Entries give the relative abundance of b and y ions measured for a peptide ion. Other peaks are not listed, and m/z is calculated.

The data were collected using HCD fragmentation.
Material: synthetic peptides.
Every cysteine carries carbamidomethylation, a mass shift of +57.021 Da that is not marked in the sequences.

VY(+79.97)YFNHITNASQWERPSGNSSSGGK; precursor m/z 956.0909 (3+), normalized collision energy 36
147.113 22 y1
204.134 26 y2
261.156 32 y3
343.105 100 b2
348.188 26 y4
435.220 8 y5
452.673 2 b6 2+
506.169 50 b3
517.255 5 y11 2+
522.252 9 y6
581.776 2 y12 2+
616.760 3 b9 2+
636.295 5 y7
652.279 3 b10 2+
653.237 11 b4
674.816 4 y13 2+
693.316 7 y8
738.845 3 y14 2+
767.280 6 b5
780.348 5 y9
782.361 10 y15 2+
817.880 6 y16 2+
874.901 10 y17 2+
877.401 29 y10
904.339 22 b6
925.425 28 y18 2+
981.967 14 y19 2+
1017.423 12 b7
1033.502 10 y11
1050.496 8 y20 2+
1107.518 4 y21 2+
1162.545 7 y12
1173.010 4 b19 2+
1232.514 3 b9
1303.551 3 b10
1348.624 9 y13
1563.715 5 y15

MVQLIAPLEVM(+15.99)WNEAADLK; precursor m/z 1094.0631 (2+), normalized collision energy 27
231.116 5 b2
260.197 2 y2
359.175 61 b3
375.224 5 y3
446.261 2 y4
472.259 65 b4
517.298 2 y5
585.343 34 b5
656.380 27 b6
760.384 3 y7
766.377 14 y13 2+
801.895 9 y14 2+
946.463 7 y8
1093.498 9 y9
1192.567 9 y10
1321.609 5 y11
1531.746 100 y13
1602.783 55 y14
1715.867 10 y15

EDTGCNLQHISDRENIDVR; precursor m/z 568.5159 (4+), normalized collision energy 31
175.119 9 y1
245.077 13 b2
274.187 55 y2
389.214 1 y3
451.246 16 y7 2+
451.901 21 y11 3+
494.587 4 y12 3+
508.760 2 y8 2+
509.560 4 b13 3+
532.281 23 y13 3+
552.276 55 y9 2+
570.296 58 y14 3+
608.818 51 y10 2+
623.639 64 y15 3+
642.646 100 y16 3+
676.329 38 y17 3+
677.347 85 y11 2+
714.671 13 y18 3+
741.376 53 y12 2+
745.384 2 y6
797.918 20 y13 2+
854.940 24 y14 2+
934.955 2 y15 2+

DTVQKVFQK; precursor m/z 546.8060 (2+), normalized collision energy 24
147.113 74 y1
217.082 41 b2
275.171 16 y2
316.150 14 b3
389.235 9 y6 2+
422.240 43 y3
438.769 81 y7 2+
444.209 14 b4
473.753 7 b8 2+
489.293 100 y8 2+
521.308 32 y4
572.304 8 b5
649.403 52 y5
671.372 42 b6
777.462 82 y6
818.441 29 b7
876.530 33 y7
946.499 88 b8

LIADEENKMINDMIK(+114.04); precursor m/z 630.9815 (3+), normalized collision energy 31
227.175 37 b2
261.156 100 y1
298.213 4 b3
374.240 34 y2
413.239 2 b4
505.280 8 y3
542.282 1 b5
620.307 7 y4
675.331 1 y10 2+
693.832 5 b12 2+
734.350 8 y5
739.853 2 y11 2+
797.366 3 y12 2+
832.885 17 y13 2+
847.434 4 y6
889.427 4 y14 2+
913.463 3 b8
978.475 2 y7
1044.503 5 b9
1106.570 2 y8
1157.587 1 b10
1517.697 2 b13

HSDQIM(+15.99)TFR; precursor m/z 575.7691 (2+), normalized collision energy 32
175.119 30 y1
225.098 100 b2
322.187 9 y2
340.125 24 b3
364.655 3 b6 2+
406.210 9 y6 2+
423.235 13 y3
468.184 18 b4
570.270 16 y4
581.268 15 b5
683.354 12 y5
728.303 6 b6
811.413 25 y6
829.351 3 b7
926.440 48 y7
976.419 3 b8
1013.472 93 y8

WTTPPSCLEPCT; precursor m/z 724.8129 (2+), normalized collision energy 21
280.096 5 y2
377.149 100 y3
506.192 15 y4
830.350 2 b7
943.434 24 b8
1072.477 89 b9